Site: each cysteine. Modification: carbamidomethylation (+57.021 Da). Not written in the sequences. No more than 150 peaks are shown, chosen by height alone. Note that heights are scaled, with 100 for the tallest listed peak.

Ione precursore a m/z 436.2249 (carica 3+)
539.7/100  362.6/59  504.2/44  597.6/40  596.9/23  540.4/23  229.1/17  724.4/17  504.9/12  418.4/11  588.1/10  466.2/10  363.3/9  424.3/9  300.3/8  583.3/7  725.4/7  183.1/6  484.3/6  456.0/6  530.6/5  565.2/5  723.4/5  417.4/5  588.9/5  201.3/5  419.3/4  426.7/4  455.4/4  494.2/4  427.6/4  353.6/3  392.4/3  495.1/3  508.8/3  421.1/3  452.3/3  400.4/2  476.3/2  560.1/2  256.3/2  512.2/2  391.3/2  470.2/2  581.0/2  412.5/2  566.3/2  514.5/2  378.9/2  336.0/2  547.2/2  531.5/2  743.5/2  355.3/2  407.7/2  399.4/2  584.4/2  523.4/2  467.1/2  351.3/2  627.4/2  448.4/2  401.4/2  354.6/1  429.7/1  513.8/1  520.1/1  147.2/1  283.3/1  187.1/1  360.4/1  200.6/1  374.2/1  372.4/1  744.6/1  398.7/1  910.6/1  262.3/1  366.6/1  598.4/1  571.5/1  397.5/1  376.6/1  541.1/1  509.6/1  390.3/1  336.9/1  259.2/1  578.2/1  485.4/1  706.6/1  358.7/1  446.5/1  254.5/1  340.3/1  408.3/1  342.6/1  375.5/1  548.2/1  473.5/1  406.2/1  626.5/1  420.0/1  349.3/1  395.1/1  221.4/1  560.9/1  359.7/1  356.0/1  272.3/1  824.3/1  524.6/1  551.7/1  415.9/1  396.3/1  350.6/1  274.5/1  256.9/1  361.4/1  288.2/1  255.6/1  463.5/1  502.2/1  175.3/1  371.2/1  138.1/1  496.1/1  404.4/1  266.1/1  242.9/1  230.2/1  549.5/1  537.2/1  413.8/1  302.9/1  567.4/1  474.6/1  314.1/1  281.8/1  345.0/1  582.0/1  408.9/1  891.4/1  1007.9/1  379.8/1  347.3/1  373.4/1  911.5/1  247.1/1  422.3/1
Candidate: IDAPSVPDLHN(deam)K - 0.99
PTMs: deamidation on N11 | Calculated mass: 1305.6565 Da
Fragment ions: 229.1 (b2) | 300.3 (b3) | 362.6 (y6(2+)) | 466.2 (b5-H2O) | 467.1 (b5-H2O+i) | 484.3 (b5) | 485.4 (b5+i) | 504.2 (y9(2+)) | 512.2 (y4) | 539.7 (y10(2+)) | 583.3 (b6) | 584.4 (b6+i) | 597.6 (y11(2+)) | 724.4 (y6) | 725.4 (y6+i)

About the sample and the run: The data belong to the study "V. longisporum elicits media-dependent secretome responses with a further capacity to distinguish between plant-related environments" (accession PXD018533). The sample under study is from Verticillium longisporum. Sample details: strain: Vl43; material: culture supernatant (exoproteome); medium: simulated xylem medium; time: 4 days in test medium after 4 days pre-culture. The proteins were cleaved with trypsin. Setup: LTQ Orbitrap Velos, CID. The fragment scans are low resolution (about ±0.5 m/z).